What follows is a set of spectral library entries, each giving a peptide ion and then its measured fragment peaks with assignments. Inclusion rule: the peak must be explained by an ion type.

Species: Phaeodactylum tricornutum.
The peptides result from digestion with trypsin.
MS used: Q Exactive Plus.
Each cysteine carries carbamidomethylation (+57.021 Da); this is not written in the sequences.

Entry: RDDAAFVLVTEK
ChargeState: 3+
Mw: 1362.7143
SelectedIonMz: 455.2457
mzs: [102.0551,120.0805,129.1018,130.0858,147.1121,173.1275,183.1118,185.1640,201.1228,203.1017,213.1588,219.1483,231.0961,247.1428,258.1436,276.1542,296.1960,314.2065,377.2011,387.1597,458.1982,476.2693,501.2389,529.2340,589.3530,648.3065,676.3011,688.4211,747.3744,775.3701,835.4875]
intensities: [3,100,18,8,24,3,5,17,4,5,15,8,5,3,12,11,3,3,38,23,27,25,18,61,32,29,50,11,11,12,3]
label: ["imm E","imm F","y1-H2O","y1-NH3","y1","internal VT-CO","internal VT-H2O","internal VL-CO","internal VT","internal TE-CO","internal VL","internal FV-CO","internal TE","internal FV","y2-H2O","y2","internal LVT-H2O","internal LVT","y3","b3","b4","y4","a5","b5","y5","a6","b6","y6","a7","b7","y7"]
ID confidence: near certain, 99%